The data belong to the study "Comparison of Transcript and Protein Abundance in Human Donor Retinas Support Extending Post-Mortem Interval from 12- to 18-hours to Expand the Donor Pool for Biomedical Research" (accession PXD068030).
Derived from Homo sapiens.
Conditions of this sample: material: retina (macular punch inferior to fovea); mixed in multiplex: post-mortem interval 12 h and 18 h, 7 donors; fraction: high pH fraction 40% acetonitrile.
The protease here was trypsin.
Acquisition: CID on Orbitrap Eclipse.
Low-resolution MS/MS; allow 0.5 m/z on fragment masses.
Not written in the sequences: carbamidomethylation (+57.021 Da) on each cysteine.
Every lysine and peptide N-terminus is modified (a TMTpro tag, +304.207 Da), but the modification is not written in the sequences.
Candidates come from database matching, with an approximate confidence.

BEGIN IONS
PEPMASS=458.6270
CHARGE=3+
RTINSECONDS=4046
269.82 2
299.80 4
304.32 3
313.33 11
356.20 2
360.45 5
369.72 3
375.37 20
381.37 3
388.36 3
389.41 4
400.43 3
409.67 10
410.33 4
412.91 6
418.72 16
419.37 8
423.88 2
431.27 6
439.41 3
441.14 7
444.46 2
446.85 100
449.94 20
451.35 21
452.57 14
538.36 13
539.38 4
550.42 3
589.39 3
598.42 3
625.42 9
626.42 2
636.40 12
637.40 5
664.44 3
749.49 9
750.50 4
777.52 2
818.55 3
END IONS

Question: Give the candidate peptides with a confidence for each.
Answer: LAFLSSK (prob. 95%)

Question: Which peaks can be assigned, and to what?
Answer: y3++ 313.33, y4++ 369.72, b4++ 375.37, b5++ 418.72, y1 451.35, y2 538.36, y2 isotope 539.38, y3 625.42, y3 isotope 626.42, b3 636.40, b3 isotope 637.40, b4 749.49, b4 isotope 750.50, b5-H2O 818.55

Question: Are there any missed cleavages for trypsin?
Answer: No site was missed.

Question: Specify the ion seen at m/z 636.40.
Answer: m/z 636.40 is labelled b3, which refers to the first 3 residues (LAF), charge 1+.

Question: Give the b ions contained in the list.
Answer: b3, b4 and b5.